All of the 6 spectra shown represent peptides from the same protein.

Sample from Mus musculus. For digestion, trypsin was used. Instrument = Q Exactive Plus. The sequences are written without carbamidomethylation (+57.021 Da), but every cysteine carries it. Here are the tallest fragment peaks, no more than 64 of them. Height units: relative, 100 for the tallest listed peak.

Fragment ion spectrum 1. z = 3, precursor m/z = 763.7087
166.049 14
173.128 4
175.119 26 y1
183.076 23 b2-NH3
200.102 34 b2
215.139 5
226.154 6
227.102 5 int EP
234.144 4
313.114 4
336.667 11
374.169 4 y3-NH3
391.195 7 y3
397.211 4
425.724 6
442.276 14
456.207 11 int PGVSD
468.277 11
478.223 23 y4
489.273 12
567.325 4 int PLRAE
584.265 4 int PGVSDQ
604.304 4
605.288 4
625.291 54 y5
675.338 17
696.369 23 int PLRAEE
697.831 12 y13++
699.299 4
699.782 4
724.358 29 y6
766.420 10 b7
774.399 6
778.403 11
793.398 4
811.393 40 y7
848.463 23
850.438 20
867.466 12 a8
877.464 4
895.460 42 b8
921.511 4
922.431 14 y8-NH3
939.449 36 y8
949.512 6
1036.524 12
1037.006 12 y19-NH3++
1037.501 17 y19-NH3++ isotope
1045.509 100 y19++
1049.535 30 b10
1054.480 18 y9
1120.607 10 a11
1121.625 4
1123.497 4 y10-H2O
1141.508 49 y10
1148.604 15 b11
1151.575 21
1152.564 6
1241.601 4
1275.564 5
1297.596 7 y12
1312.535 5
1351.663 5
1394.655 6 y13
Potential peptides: {"AQPLRAEEPGVSDQSVFSSER": "99%"}

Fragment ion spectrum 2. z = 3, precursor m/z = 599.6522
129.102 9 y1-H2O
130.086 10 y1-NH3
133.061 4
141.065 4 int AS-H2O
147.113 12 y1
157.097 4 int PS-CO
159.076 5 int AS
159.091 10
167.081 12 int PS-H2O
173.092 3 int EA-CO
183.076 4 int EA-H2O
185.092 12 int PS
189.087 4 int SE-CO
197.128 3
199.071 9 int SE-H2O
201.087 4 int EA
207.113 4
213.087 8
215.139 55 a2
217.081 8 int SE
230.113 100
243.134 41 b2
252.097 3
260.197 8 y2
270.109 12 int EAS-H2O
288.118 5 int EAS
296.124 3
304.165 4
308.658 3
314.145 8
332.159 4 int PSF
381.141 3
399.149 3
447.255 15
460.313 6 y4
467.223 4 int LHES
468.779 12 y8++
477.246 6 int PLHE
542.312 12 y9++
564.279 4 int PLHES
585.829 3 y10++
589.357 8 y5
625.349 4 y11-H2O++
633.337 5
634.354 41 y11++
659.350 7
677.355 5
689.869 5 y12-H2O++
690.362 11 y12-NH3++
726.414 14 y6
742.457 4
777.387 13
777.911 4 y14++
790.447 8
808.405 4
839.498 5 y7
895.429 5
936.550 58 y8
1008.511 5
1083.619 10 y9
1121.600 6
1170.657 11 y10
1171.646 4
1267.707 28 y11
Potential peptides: {"IEASEPSFPLHESILK": "99%"}

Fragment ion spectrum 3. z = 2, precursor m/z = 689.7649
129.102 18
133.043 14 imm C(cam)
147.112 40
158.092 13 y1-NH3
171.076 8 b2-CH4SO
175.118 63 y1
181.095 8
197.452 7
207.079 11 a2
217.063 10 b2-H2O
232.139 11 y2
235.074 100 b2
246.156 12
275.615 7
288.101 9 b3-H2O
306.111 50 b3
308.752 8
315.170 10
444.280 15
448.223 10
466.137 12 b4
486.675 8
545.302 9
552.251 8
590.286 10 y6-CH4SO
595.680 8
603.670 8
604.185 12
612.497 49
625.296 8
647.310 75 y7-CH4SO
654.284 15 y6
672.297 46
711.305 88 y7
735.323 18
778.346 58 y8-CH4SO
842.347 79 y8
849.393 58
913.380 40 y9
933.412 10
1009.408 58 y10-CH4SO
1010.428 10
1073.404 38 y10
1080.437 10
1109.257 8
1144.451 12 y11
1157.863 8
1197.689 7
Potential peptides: {"M(+15.99)SACAMGSSTM(+15.99)GR": "99%"}

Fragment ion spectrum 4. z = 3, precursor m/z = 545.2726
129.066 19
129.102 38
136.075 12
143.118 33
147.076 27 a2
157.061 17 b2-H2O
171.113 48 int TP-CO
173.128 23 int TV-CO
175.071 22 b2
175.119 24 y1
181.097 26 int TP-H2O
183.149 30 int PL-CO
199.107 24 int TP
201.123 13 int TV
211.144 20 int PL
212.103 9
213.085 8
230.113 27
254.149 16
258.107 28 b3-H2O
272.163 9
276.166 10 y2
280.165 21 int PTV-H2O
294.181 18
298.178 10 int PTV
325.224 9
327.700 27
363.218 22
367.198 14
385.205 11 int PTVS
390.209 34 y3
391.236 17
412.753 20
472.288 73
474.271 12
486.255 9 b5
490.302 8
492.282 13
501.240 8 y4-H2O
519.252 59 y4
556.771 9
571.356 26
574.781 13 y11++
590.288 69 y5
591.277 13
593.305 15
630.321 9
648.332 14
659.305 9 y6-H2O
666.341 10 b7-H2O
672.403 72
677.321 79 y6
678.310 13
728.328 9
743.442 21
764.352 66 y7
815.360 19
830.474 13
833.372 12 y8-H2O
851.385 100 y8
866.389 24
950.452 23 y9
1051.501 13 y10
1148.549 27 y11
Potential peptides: {"SSTPLPTVSSSAENTR": "99%"}

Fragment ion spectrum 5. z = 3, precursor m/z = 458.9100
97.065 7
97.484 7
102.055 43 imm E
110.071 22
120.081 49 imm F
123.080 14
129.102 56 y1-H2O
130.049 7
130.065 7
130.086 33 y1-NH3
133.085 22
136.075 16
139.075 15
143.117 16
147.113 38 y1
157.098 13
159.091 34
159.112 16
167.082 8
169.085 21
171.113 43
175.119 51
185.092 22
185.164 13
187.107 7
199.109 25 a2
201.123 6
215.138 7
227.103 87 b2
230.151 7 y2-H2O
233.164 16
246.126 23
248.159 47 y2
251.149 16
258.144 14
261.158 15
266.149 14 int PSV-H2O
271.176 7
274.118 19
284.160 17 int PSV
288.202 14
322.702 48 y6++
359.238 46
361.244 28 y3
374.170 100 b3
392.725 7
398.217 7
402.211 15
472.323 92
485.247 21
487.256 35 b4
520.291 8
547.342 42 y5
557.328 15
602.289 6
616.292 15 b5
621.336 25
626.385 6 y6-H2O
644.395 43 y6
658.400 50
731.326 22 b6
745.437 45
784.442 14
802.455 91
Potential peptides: {"PEFLEDPSVLTK": "99%"}
Another precursor seems to contribute: LGSWLAIR, charge 2, m/z 458.27; its peaks: b2 171.113, y1 175.119, b3 258.144, y2 288.202, y3 359.238, y4 472.323, y5 658.400, y6 745.437, y7 802.455

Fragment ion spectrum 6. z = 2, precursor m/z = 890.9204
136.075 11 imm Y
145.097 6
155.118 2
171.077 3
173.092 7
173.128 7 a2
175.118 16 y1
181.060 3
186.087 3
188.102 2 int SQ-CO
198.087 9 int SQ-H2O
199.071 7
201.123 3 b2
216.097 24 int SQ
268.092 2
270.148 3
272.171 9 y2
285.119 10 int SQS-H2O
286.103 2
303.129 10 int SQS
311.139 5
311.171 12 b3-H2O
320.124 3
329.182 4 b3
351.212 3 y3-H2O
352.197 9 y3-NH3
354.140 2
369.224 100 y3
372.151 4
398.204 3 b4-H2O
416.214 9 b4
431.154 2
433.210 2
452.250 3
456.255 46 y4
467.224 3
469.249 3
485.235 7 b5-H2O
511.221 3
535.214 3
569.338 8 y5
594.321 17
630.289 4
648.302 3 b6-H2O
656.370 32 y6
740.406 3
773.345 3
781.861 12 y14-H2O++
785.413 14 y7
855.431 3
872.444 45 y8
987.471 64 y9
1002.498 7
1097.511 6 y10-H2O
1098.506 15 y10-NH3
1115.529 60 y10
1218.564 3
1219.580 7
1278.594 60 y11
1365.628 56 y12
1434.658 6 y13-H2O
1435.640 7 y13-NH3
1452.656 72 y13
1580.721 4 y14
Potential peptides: {"LSQSSYQDSESLSPPR": "99%"}

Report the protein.
Lamina-associated polypeptide 2, isoforms alpha/zeta (Tmpo, Q61033).

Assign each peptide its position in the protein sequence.
PEFLEDPSVLTK (2-13), SSTPLPTVSSSAENTR (157-172), AQPLRAEEPGVSDQSVFSSER (335-355), LSQSSYQDSESLSPPR (410-425), IEASEPSFPLHESILK (484-499), MSACAMGSSTMGR (637-649).

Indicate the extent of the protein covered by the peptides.
Coverage 14% (94/693 residues).